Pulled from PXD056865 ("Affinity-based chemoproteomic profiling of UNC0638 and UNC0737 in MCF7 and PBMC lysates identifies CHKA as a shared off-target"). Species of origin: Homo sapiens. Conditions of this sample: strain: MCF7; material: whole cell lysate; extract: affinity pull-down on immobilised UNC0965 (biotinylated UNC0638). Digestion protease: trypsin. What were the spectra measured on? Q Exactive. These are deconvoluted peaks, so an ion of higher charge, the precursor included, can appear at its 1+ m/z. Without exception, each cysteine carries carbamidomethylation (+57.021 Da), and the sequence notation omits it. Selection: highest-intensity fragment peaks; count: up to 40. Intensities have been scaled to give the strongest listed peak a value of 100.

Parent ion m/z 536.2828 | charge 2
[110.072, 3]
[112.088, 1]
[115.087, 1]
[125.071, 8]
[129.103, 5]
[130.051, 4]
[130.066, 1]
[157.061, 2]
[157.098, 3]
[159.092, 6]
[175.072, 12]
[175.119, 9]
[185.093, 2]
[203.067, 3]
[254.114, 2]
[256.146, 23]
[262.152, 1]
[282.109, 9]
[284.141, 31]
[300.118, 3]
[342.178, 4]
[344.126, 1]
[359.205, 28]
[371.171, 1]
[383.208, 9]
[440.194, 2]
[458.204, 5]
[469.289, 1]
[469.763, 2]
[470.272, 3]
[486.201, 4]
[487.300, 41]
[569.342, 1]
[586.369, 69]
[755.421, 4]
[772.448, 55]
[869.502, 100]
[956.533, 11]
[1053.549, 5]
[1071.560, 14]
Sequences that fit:
  DSPWVKPSR (0.99)
Modified residues: none
Elemental formula: C48H74N14O14
Precursor error: +0.1 ppm
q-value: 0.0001
Source protein: Histone-lysine N-methyltransferase EHMT2 (EHMT2, Q96KQ7)
Residues: 349-357
Precursor neutral mass: 1070.551 Da
Residues the ladder does not order: none
Ions assigned: y1 = 175.119 | y2 = 262.152 | y3 = 359.205 | y4 = 487.300 | y5 = 586.369 | y6 = 772.448 | y7 = 869.502 | y8 = 956.533 | b2 = 203.067 | b3 = 300.118 | b4 = 486.201 | y3-NH3 = 342.178 | y4-H2O = 469.289 | y4-NH3 = 470.272 | y5-NH3 = 569.342 | y6-NH3 = 755.421 | y8-H2O^2 = 469.763 | b3-H2O = 282.109 | a2 = 175.072 | a4 = 458.204 | p = 1071.560 | int SP-CO = 157.098 | int SP = 185.093 | int PW-CO = 256.146 | int PW = 284.141 | int SPW = 371.171 | int PWV = 383.208 | Imm-R-NH3 = 112.088 | Imm-W = 159.092